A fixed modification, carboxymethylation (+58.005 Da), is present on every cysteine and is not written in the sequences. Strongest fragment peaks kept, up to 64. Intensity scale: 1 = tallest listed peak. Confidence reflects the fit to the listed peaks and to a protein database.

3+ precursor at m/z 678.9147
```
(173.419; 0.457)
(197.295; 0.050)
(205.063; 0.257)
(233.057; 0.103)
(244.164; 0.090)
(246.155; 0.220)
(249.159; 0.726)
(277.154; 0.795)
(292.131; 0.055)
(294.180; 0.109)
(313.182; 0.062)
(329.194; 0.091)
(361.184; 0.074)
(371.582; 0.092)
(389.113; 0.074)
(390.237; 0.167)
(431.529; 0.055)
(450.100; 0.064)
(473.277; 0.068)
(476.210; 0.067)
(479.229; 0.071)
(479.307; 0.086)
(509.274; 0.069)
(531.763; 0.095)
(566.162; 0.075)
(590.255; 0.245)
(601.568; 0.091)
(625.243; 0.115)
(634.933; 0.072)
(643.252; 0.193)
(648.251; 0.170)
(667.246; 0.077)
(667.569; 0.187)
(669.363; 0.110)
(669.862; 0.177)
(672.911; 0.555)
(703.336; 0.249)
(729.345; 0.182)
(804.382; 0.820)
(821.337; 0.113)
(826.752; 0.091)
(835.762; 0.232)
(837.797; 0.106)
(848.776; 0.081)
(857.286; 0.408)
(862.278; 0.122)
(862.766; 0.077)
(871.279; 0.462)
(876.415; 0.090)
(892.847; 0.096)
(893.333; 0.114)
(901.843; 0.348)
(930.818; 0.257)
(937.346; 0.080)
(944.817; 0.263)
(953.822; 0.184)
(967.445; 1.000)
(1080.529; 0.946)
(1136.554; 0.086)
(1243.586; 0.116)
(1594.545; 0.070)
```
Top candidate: CACSNHEPYFGYSGAFK + a calcium ion in place of two protons (+37.947 Da) (site open)
Probability: 0.90
Labelled peaks:
```
(173.419; 0.457) none
(197.295; 0.050) none
(205.063; 0.257) a2
(233.057; 0.103) b2
(244.164; 0.090) none
(246.155; 0.220) none
(249.159; 0.726) none
(277.154; 0.795) y2-NH3
(292.131; 0.055) none
(294.180; 0.109) y2
(313.182; 0.062) none
(329.194; 0.091) none
(361.184; 0.074) none
(371.582; 0.092) none
(389.113; 0.074) none
(390.237; 0.167) none
(431.529; 0.055) none
(450.100; 0.064) b7++
(473.277; 0.068) none
(476.210; 0.067) none
(479.229; 0.071) none
(479.307; 0.086) none
(509.274; 0.069) y5
(531.763; 0.095) none
(566.162; 0.075) none
(590.255; 0.245) none
(601.568; 0.091) none
(625.243; 0.115) y16+++
(634.933; 0.072) none
(643.252; 0.193) y11-H2O++
(648.251; 0.170) none
(667.246; 0.077) none
(667.569; 0.187) none
(669.363; 0.110) none
(669.862; 0.177) none
(672.911; 0.555) p-H2O+++
(703.336; 0.249) none
(729.345; 0.182) y7
(804.382; 0.820) none
(821.337; 0.113) y14++
(826.752; 0.091) b14-H2O++
(835.762; 0.232) b14++
(837.797; 0.106) none
(848.776; 0.081) none
(857.286; 0.408) none
(862.278; 0.122) b15-H2O++
(862.766; 0.077) b15-NH3++
(871.279; 0.462) b15++
(876.415; 0.090) y8
(892.847; 0.096) y15-H2O++
(893.333; 0.114) y15-NH3++
(901.843; 0.348) y15++
(930.818; 0.257) none
(937.346; 0.080) y16++
(944.817; 0.263) b16++
(953.822; 0.184) none
(967.445; 1.000) none
(1080.529; 0.946) none
(1136.554; 0.086) y10
(1243.586; 0.116) none
(1594.545; 0.070) none
```

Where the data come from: In terms of species, the sample is from Homo sapiens. The protease here was trypsin. Instrument | Orbitrap Fusion.